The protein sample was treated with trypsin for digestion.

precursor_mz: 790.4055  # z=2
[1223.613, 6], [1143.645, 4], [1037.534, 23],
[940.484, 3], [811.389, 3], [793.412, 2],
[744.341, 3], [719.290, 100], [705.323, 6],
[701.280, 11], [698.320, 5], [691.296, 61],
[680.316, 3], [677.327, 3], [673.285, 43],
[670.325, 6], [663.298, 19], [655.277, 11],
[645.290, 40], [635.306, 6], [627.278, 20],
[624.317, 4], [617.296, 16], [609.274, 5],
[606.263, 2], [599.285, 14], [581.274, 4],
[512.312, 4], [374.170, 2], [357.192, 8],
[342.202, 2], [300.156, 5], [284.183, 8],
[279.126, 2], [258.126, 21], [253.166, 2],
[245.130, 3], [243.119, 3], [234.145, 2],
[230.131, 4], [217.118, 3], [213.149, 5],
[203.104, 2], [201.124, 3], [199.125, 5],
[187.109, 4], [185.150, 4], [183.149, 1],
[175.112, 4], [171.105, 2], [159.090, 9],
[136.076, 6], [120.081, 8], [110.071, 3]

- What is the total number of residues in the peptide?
  13 amino acid residues.

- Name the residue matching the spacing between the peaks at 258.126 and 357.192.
  Between the peaks lies a gap of 99.066, matching valine (V), for which the residue mass is 99.068.

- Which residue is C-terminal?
  Lysine, written K.

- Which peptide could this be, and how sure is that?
  WAVWPFETMVVSK, confident, 99%

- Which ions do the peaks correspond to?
  234.145 (y(2)), 793.412 (y(7)), 940.484 (y(8)), 1037.534 (y(9)), 1223.613 (y(10)), 258.126 (b(2)), 357.192 (b(3)), 217.118 (y(2)-NH3), 230.131 (a(2)), 120.081 (imm F), 159.090 (imm W)

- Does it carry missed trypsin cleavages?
  There are none.